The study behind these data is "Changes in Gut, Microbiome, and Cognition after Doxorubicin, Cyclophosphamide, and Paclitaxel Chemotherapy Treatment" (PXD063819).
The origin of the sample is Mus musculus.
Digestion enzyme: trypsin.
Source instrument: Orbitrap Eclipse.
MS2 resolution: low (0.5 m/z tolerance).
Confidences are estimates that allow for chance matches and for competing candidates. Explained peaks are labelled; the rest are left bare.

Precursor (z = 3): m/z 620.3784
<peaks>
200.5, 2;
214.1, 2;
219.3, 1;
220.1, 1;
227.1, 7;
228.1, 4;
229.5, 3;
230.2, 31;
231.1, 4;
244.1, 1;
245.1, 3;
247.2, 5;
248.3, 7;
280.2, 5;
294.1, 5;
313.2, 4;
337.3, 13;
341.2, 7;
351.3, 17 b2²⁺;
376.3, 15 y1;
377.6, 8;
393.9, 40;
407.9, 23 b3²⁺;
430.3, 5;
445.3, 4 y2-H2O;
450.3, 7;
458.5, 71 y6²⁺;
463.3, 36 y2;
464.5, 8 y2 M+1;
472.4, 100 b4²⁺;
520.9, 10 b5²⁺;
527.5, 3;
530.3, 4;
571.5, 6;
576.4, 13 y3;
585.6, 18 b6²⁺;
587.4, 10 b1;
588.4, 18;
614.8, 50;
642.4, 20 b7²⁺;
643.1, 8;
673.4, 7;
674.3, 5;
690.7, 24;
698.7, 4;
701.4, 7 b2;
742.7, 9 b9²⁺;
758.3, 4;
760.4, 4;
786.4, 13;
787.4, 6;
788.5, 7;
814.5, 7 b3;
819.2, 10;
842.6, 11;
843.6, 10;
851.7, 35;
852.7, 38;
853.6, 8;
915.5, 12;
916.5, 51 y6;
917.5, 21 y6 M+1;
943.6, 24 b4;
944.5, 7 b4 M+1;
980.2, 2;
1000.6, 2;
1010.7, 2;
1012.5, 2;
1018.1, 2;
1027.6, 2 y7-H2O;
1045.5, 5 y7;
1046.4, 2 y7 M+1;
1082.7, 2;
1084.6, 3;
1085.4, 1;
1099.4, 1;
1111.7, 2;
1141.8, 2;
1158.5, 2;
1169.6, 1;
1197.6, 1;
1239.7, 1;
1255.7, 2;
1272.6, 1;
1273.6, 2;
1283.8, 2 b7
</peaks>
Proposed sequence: [+229.1629]-K[+229.1629]NLEPENLSK[+229.1629], probability 0.99
PTMs: a TMT 6/10/11-plex tag on the N-terminus, a TMT 6/10/11-plex tag on K1 and a TMT 6/10/11-plex tag on K10
Elemental formula: C74[13C]12H146N17[15N]3O24
Bond coverage: 9 of 9
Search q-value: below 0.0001
Protein match: Microsomal triglyceride transfer protein large subunit (Mttp, O08601)
Neutral mass: 1858.113 Da
Order not fixed by the main ion series: none